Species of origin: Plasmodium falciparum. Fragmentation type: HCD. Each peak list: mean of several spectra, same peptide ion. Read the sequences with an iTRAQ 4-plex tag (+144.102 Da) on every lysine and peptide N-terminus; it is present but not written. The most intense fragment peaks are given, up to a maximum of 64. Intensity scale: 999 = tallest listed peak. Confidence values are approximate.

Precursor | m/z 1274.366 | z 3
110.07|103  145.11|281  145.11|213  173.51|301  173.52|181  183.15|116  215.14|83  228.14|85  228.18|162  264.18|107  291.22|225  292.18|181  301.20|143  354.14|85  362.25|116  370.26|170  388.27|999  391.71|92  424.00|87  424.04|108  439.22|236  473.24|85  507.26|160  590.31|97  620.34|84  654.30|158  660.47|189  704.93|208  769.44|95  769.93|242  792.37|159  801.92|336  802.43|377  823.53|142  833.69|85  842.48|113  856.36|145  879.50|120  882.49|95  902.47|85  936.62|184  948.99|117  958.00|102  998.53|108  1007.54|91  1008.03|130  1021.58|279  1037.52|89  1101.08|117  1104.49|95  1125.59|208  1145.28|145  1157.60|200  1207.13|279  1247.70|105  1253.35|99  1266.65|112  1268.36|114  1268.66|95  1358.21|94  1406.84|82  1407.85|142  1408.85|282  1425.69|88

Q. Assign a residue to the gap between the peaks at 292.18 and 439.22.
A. The step is 147.04; methionine (M) with oxidation has residue mass 147.04 and matches it.

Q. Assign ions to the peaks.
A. y1 = 291.22; y2 = 388.27; y3 = 660.47; y4 = 823.53; y5 = 936.62; y9 = 1408.85; y9^2 = 704.93; b1 = 292.18; b2 = 439.22; b4 = 654.30; b6 = 856.36; b8 = 1104.49; b11^2 = 801.92; b14^2 = 958.00; b15^2 = 1007.54; b17^2 = 1157.60; b18^2 = 1207.13; y2-H2O = 370.26; b4-CH4SO = 590.31; b6-CH4SO = 792.37; b10-CH4SO = 1266.65; b14-H2O^2 = 948.99; b15-H2O^2 = 998.53; a1 = 264.18; precursor-H2O^3 = 1268.36; internal-TL = 215.14; internal-PIFD = 473.24; whole tag = 145.11; b11^2+i = 802.43; b15^2+i = 1008.03

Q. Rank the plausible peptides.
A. FM[Oxidation]TNSDFTLIKPQSVWNVPIFDIYKPK - 99%

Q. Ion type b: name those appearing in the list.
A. b1, b2, b4, b6, b8, b11, b14, b15, b17 and b18.